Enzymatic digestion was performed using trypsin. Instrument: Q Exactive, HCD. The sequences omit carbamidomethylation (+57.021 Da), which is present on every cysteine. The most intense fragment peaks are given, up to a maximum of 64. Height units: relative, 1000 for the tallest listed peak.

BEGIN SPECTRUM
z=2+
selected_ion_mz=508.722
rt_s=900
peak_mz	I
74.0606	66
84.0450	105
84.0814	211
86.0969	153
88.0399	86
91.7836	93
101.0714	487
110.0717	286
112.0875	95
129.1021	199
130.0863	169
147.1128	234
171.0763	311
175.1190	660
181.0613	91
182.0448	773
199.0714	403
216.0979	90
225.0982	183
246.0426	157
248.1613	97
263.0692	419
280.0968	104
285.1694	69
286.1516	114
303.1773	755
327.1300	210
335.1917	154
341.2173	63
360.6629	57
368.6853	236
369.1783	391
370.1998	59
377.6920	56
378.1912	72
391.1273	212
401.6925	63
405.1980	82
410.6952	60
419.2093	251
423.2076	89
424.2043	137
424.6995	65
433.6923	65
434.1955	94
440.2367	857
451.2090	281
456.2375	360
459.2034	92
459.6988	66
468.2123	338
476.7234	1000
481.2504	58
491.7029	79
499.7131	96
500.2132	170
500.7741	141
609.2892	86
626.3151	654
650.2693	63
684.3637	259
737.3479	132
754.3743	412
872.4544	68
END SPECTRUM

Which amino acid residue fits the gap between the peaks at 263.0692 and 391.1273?
Observed difference: 128.0581. Matching residue: glutamine (Q). Residue mass: 128.0586.

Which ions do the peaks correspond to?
[(84.05, "Q-NH3 immonium"), (88.04, "a1"), (101.07, "Q immonium"), (110.07, "H immonium"), (112.09, "R-NH3 immonium"), (175.12, "y1"), (199.07, "b2-CH4SO"), (263.07, "b2"), (285.17, "y2-H2O"), (286.15, "y2-NH3"), (303.18, "y2"), (327.13, "b3-CH4SO"), (369.18, "y5-NH3²⁺"), (377.69, "y5²⁺"), (391.13, "b3"), (419.21, "y6-CH4SO²⁺"), (423.21, "y3-NH3"), (440.24, "y3"), (451.21, "y6²⁺"), (476.72, "precursor-CH4SO²⁺"), (499.71, "precursor-H2O²⁺"), (500.21, "precursor-NH3²⁺"), (609.29, "y4-NH3"), (626.32, "y4"), (650.27, "b5-CH4SO"), (737.35, "y5-NH3"), (754.37, "y5")]

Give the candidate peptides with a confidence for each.
DM[+15.9949]QWHQR [99%]